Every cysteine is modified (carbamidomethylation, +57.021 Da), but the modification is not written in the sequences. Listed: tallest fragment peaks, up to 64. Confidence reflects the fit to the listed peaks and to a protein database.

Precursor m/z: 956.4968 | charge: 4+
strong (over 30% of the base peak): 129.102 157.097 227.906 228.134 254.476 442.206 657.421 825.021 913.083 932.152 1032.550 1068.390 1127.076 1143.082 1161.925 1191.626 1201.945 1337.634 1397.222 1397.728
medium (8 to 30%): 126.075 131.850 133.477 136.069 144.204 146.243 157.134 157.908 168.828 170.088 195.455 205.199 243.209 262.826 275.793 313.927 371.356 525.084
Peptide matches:
- GVALSDWSTLPDSLKPALEAIALHGTEENFERVEK | low, 60%
- something unlisted | low, 40%
Precursor neutral mass: 3821.958 Da
Fragment assignments: 129.102 is a2+, 157.097 is b2+, 228.134 is b3+, 1127.076 is y20++, 1337.634 is y11+, 1397.222 is y25++, 1397.728 is y25++ iso1

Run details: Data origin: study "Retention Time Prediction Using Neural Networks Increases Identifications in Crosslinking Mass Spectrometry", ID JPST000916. Sampled organism(s): Escherichia coli. The sample: material: Fanconi anaemia monoubiquitin ligase complex; extract: SCX fractionation; fraction: SCX 17. Digestion: trypsin. Instrument used: Q Exactive.